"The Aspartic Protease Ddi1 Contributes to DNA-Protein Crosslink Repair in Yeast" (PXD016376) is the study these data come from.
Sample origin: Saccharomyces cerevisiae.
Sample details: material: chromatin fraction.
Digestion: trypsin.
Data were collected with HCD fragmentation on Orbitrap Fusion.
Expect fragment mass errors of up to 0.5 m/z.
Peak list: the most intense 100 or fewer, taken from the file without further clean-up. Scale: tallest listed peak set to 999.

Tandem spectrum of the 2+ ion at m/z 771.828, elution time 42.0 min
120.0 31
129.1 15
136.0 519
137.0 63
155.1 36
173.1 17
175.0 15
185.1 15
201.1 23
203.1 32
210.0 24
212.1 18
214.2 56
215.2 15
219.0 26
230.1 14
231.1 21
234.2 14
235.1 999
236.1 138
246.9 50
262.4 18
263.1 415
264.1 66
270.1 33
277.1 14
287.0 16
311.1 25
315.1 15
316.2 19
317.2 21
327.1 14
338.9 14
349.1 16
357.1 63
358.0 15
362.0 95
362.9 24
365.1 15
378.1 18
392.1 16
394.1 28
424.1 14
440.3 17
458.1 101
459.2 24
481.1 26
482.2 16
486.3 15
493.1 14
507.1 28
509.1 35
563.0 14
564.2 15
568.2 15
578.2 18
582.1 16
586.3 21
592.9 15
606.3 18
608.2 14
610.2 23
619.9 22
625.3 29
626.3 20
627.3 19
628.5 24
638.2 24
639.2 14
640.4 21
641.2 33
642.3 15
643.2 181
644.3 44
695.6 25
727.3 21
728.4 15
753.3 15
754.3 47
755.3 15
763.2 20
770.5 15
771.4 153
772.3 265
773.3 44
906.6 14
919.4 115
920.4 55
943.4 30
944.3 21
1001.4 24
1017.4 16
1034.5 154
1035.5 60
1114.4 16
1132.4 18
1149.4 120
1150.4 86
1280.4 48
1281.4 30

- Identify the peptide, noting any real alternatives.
  YVMDDFEGQTSDK[Label:13C(6)15N(2)] (confidence 0.99)

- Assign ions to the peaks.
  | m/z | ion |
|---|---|
| 120.0 | imm F |
| 155.1 | y1 |
| 235.1 | a2 |
| 263.1 | b2 |
| 270.1 | y2 |
| 357.1 | y3 |
| 358.0 | y3 isotope |
| 394.1 | b3 |
| 458.1 | y4 |
| 459.2 | y4 isotope |
| 481.1 | a4 |
| 509.1 | b4 |
| 586.3 | y5 |
| 625.3 | y6-H2O |
| 643.2 | y6 |
| 644.3 | y6 isotope |
| 754.3 | y7-H2O |
| 919.4 | y8 |
| 920.4 | y8 isotope |
| 1034.5 | y9 |
| 1035.5 | y9 isotope |
| 1149.4 | y10 |
| 1150.4 | y10 isotope |
| 1280.4 | y11 |
| 1281.4 | y11 isotope |

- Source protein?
  Methionine--tRNA ligase, cytoplasmic (MES1, P00958), residues 67 to 79.

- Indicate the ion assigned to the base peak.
  m/z 235.1 represents a2, namely the first 2 residues (YV), charge 1+, minus CO.

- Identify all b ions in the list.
  b2, b3 and b4.

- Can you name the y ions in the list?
  y1, y2, y3, y4, y5, y6, y8, y9, y10 and y11.